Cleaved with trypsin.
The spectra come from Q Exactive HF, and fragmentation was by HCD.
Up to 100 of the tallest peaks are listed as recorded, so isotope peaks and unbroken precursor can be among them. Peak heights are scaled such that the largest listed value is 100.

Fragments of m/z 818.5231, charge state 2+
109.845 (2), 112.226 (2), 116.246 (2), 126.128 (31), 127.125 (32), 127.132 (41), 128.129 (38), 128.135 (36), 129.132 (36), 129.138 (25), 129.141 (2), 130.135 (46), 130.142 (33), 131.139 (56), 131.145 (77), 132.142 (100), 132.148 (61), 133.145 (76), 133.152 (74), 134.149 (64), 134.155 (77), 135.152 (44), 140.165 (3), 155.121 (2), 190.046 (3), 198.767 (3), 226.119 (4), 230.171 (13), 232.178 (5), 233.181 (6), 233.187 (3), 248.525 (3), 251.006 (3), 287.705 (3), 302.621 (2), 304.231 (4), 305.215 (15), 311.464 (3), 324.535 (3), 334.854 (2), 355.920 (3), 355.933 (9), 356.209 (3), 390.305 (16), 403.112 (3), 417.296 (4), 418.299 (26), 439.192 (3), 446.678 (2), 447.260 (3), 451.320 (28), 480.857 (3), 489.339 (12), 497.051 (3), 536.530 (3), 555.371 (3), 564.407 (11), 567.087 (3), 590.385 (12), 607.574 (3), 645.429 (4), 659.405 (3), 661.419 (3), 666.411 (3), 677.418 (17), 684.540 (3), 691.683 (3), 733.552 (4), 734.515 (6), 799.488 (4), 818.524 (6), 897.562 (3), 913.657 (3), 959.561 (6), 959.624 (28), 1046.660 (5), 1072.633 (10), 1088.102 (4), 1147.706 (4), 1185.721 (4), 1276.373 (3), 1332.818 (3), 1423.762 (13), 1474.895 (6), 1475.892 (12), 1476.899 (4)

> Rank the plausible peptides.
  (+304.21)-LATSPQGLLK(+304.21) (secure)

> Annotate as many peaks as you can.
132.142 [reporter], 131.145 [reporter], 134.155 [reporter], 133.145 [reporter], 133.152 [reporter], 134.149 [reporter], 132.148 [reporter], 131.139 [reporter], 130.135 [reporter], 135.152 [reporter], 127.132 [reporter], 128.129 [reporter], 129.132 [reporter], 128.135 [reporter], 130.142 [reporter], 127.125 [reporter], 126.128 [reporter], 959.624 [y(6)], 451.320 [y(1)], 418.299 [b(1)], 129.138 [reporter], 677.418 [b(4)], 390.305 [a(1)], 305.215 [tag ion], 590.385 [b(3)], 489.339 [b(2)], 564.407 [y(2)], 1072.633 [b(8)], 818.524 [parent^2], 734.515 [y(4)], 959.561 [b(7)], 1046.660 [y(7)], 1185.721 [b(9)], 226.119 [internal-PQ], 1147.706 [y(8)], 659.405 [b(4)-H2O], 129.141 [reporter]

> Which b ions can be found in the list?
b1, b2, b3, b4, b7, b8 and b9.

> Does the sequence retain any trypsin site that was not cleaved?
Missed sites: 0.

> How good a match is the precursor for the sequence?
The calculated m/z is 818.5181, so the error is +6.1 ppm.

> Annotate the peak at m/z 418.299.
m/z 418.299, ion b(1), the first residue (L), charge 1+.